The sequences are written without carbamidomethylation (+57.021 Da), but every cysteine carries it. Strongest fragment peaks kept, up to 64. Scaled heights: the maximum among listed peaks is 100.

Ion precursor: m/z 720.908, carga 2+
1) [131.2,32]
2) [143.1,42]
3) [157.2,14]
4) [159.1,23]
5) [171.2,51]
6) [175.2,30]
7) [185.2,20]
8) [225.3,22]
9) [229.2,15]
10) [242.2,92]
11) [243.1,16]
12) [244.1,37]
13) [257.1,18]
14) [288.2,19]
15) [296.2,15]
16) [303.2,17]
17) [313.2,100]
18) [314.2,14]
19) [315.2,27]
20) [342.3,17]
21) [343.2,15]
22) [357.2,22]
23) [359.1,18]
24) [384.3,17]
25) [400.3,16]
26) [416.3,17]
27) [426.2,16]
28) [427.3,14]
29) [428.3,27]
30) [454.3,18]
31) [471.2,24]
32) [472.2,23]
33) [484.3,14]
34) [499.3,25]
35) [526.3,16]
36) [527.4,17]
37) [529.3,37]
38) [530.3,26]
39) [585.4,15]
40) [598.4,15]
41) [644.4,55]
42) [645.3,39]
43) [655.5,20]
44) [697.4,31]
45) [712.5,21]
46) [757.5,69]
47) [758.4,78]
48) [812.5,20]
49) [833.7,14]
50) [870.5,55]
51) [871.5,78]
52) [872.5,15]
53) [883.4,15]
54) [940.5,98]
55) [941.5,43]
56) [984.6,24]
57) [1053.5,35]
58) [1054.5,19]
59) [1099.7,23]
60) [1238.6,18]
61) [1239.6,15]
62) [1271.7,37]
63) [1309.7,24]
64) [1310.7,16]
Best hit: VAGDDLLLDIIQR (99%)
Theoretical neutral mass: 1439.7984 Da
Matched intensity: 23%
Bonds covered: 9 of 12
Order taken from the database: V1-A2, G3-D4, D5-L6
Labelled peaks: a2 (143.1), y1-H2O (157.2), b2 (171.2), y1 (175.2), y2 (303.2), a4 (315.2), b4 (343.2), y3 (416.3), y4 (529.3), y5 (644.4), y6 (757.5), y7 (870.5)

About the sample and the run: Organism: Salmonella phage SPN3US. Sample conditions: material: cells; medium: M9CA medium with glucose. Protease: trypsin. Run on Orbitrap Fusion Lumos. MS2 resolution: low (0.5 m/z tolerance).